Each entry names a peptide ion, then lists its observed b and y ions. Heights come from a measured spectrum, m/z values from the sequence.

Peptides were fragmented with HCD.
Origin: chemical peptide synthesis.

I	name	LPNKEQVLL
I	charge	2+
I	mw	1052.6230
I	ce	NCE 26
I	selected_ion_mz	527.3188
132.102 (13) <y1> | 211.144 (7) <b2> | 245.186 (32) <y2> | 325.187 (2) <b3> | 344.254 (2) <y3> |
355.695 (5) <b6++> | 405.229 (51) <b7++> | 461.771 (48) <b8++> | 470.777 (100) <y8++> | 472.313 (1) <y4> |
582.325 (3) <b5> | 710.383 (15) <b6> | 729.451 (2) <y6> | 809.452 (72) <b7> | 843.493 (17) <y7> |
922.536 (20) <b8> | 940.546 (17) <y8>
//

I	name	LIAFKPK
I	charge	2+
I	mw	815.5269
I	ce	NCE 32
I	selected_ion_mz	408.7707
147.113 (30) <y1> | 227.175 (28) <b2> | 244.166 (100) <y2> | 295.687 (2) <y5++> | 298.213 (3) <b3> |
352.229 (5) <y6++> | 372.261 (24) <y3> | 519.329 (13) <y4> | 590.366 (90) <y5> | 703.450 (14) <y6>
//

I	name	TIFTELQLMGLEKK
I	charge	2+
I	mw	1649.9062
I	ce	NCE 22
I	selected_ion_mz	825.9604
147.113 (6) <y1> | 215.139 (21) <b2> | 275.208 (19) <y2> | 362.207 (8) <b3> | 404.250 (8) <y3> |
463.255 (5) <b4> | 517.334 (2) <y4> | 592.298 (8) <b5> | 645.360 (11) <y11++> | 705.396 (17) <y6> |
718.895 (100) <y12++> | 775.437 (3) <y13++> | 818.480 (18) <y7> | 833.440 (7) <b7> | 946.539 (26) <y8> |
1059.623 (19) <y9> | 1077.565 (6) <b9> | 1134.586 (4) <b10> | 1188.666 (9) <y10> | 1247.670 (4) <b11> |
1289.713 (14) <y11> | 1376.713 (4) <b12> | 1436.782 (17) <y12>
//

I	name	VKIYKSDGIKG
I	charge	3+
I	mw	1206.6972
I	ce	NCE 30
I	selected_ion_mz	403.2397
159.113 (2) <y3++> | 204.134 (99) <y2> | 228.171 (33) <b2> | 317.218 (6) <y3> | 341.255 (15) <b3> |
352.701 (27) <y7++> | 360.226 (4) <b6++> | 374.240 (44) <y4> | 434.232 (72) <y8++> | 489.267 (22) <y5> |
490.774 (100) <y9++> | 554.822 (54) <y10++> | 576.299 (82) <y6> | 704.394 (84) <y7> | 867.457 (80) <y8> |
891.493 (4) <b8> | 980.541 (11) <y9>
//

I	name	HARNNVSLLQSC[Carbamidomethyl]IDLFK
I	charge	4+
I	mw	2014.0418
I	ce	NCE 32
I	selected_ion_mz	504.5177
147.113 (11) <y1> | 209.103 (2) <b2> | 294.181 (16) <y2> | 297.149 (3) <b5++> | 346.683 (16) <b6++> |
390.199 (68) <b7++> | 398.207 (3) <y6++> | 407.265 (12) <y3> | 407.555 (2) <b11+++> | 441.723 (2) <y7++> |
446.741 (100) <b8++> | 503.283 (41) <b9++> | 522.292 (28) <y4> | 567.312 (13) <b10++> | 610.828 (5) <b11++> |
635.376 (25) <y5> | 692.359 (4) <b6> | 779.391 (11) <b7> | 795.407 (14) <y6> | 804.899 (2) <b14++> |
882.439 (29) <y7> | 892.475 (19) <b8> | 1005.559 (5) <b9> | 1010.498 (2) <y8>
//